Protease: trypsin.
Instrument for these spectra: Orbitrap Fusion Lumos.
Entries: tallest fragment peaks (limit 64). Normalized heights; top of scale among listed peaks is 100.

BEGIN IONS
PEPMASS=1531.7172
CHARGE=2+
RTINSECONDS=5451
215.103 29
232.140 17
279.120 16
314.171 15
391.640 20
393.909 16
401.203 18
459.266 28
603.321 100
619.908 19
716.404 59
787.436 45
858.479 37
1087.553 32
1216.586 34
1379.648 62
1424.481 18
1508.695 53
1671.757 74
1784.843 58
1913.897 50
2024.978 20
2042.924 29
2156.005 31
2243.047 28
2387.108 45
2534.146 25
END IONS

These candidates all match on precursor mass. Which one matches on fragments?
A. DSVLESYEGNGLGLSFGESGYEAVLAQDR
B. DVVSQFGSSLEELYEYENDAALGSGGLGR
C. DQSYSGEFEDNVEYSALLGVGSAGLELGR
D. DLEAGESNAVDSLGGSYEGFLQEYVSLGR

It is B, DVVSQFGSSLEELYEYENDAALGSGGLGR. Matched b and y fragment ions: 1 for A, 21 for B, 1 for C and 1 for D.

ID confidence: confident, 99%
Fragment matches:
ion	m/z
b2	215.103
y2	232.140
b3	314.171
b4	401.203
y5	459.266
y7	603.321
y8	716.404
y9	787.436
y10	858.479
y12	1087.553
y13	1216.586
y14	1379.648
y15	1508.695
y16	1671.757
y17	1784.843
y18	1913.897
y19	2042.924
y20	2156.005
y21	2243.047
y23	2387.108
y24	2534.146